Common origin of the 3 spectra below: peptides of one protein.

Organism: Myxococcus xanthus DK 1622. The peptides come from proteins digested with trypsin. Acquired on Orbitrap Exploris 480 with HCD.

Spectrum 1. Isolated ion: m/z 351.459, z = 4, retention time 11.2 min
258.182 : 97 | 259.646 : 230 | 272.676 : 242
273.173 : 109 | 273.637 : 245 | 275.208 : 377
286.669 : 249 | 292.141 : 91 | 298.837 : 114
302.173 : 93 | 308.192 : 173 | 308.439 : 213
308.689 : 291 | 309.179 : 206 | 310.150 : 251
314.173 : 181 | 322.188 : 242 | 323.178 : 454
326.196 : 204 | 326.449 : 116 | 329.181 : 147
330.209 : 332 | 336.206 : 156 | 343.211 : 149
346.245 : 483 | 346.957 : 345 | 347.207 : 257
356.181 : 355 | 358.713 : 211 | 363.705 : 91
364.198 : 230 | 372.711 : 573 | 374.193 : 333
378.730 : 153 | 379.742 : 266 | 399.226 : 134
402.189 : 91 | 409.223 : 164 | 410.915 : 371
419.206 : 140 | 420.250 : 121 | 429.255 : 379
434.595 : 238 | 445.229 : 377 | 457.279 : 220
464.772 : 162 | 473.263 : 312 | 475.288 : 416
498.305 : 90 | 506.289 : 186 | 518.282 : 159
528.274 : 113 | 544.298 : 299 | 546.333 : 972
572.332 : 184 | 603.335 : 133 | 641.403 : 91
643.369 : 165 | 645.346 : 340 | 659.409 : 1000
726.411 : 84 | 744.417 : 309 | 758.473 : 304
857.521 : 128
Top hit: TAHVHVVLAEAKK (prob. 0.99)
Ions assigned: 258.182 = y2-NH3, 275.208 = y2, 292.141 = b3-H2O, 308.439 = y11++++, 308.689 = y11++++ 13C, 310.150 = b3, 314.173 = b6-H2O++, 323.178 = b6++, 326.196 = y12++++, 326.449 = y12++++ 13C, 329.181 = internal EAK, 330.209 = y6++, 336.206 = internal VHV, 346.245 = y3, 346.957 = p-H2O++++, 347.207 = p-NH3++++, 363.705 = b7-H2O++, 372.711 = b7++, 374.193 = internal HVH, 379.742 = y7++, 409.223 = b4, 410.915 = y11+++, 420.250 = b8-H2O++, 429.255 = b8++, 434.595 = y12+++, 445.229 = internal AHVH, 457.279 = y4-H2O, 464.772 = b9++, 473.263 = internal HVHV, 475.288 = y4, 528.274 = b5-H2O, 641.403 = y6-H2O, 645.346 = b6, 659.409 = y6, 726.411 = b7-H2O, 744.417 = b7, 758.473 = y7

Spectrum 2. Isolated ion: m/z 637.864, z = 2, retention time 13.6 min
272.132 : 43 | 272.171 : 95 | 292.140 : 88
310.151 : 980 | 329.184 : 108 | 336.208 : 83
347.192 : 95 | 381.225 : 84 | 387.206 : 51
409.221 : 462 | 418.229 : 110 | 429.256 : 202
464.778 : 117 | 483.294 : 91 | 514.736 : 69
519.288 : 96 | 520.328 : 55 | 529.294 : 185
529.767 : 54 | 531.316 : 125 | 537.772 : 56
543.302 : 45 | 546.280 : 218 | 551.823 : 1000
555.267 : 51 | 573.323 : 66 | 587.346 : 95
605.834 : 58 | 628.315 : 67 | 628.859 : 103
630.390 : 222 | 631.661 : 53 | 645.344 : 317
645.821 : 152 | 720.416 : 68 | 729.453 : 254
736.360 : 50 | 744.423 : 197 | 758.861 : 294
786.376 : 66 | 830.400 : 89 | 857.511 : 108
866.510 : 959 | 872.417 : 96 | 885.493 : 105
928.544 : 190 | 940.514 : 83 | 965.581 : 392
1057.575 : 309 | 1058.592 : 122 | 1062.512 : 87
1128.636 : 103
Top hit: TAHVHVVLAEAK (prob. 0.99)
Ions assigned: 292.140 = b3-H2O, 310.151 = b3, 329.184 = y3-H2O, 347.192 = y3, 381.225 = a4, 409.221 = b4, 418.229 = y4, 429.256 = b8++, 464.778 = b9++, 483.294 = y9++, 529.294 = b10++, 531.316 = y5, 543.302 = y10-NH3++, 546.280 = b5, 551.823 = y10++, 587.346 = y11++, 628.859 = p-H2O++, 630.390 = y6, 645.344 = b6, 729.453 = y7, 744.423 = b7, 857.511 = b8, 866.510 = y8, 928.544 = b9, 965.581 = y9, 1057.575 = b10, 1128.636 = b11

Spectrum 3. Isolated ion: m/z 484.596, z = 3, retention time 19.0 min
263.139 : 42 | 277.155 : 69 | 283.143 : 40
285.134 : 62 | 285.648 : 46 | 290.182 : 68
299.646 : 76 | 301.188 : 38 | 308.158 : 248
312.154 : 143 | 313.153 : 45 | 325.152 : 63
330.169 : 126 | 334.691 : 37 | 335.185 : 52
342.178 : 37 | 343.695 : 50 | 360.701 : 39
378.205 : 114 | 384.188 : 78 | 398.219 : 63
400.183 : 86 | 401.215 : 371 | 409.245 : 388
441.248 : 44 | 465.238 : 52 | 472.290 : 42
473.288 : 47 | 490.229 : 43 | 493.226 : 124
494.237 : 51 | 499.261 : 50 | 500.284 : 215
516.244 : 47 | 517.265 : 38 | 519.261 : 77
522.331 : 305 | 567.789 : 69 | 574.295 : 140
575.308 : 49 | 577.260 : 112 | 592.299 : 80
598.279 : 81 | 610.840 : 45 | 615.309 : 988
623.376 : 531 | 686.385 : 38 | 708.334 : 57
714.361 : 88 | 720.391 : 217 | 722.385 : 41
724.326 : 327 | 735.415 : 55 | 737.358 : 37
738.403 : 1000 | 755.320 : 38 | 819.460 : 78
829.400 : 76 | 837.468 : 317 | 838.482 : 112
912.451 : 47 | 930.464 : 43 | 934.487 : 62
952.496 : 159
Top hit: SKGQVDVDTLYVK (prob. 0.99)
Ions assigned: 263.139 = internal YV, 277.155 = internal LY, 299.646 = b6-NH3++, 308.158 = b6++, 360.701 = y6-H2O++, 378.205 = internal TLY, 384.188 = b4-NH3, 400.183 = internal GQVD, 401.215 = b4, 409.245 = y3, 472.290 = a5, 493.226 = internal DTLY, 500.284 = b5, 522.331 = y4, 598.279 = b6-NH3, 615.309 = b6, 623.376 = y5, 720.391 = y6-H2O, 738.403 = y6, 819.460 = y7-H2O, 829.400 = b8, 837.468 = y7, 912.451 = b9-H2O, 930.464 = b9, 934.487 = y8-H2O, 952.496 = y8

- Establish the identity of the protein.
  Large ribosomal subunit protein uL22 (rplV, Q1D770).

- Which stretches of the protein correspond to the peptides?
  SKGQVDVDTLYVK (62-74), TAHVHVVLAEAK (102-113), TAHVHVVLAEAKK (102-114).

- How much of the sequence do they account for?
  26 of 114 amino acid residues (23%).